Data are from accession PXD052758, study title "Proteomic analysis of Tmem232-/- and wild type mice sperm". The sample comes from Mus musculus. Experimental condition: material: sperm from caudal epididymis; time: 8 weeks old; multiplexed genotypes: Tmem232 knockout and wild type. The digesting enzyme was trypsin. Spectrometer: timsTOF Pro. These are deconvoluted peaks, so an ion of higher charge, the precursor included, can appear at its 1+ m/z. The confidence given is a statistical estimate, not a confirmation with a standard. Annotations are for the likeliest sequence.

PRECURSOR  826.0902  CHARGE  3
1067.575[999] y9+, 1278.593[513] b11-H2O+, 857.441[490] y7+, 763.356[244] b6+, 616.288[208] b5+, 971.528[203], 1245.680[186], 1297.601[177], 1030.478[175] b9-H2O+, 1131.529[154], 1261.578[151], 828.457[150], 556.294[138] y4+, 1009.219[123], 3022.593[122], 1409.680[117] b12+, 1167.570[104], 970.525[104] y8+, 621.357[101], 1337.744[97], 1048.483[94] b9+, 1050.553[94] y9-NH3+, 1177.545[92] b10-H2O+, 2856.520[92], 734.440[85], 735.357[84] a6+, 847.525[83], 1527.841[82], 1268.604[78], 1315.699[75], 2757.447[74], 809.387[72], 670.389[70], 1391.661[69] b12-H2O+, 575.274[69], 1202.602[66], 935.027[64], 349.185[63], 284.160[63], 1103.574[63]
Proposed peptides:
1. FPSFHFPSTFTLPLGMIFHPR | fairly high
Theoretical neutral mass: 2475.2562 Da
Mass error: -3.0 ppm
Matched intensity: 56%
Protein match: Cation channel sperm-associated auxiliary subunit beta (Catsperb, A2RTF1)
Protein's organism: Mus musculus
Observed mass: 2475.249 Da
Order not shown by the fragments: F1-H5, P7-T9, F10-L12, G15-I17, F18-R21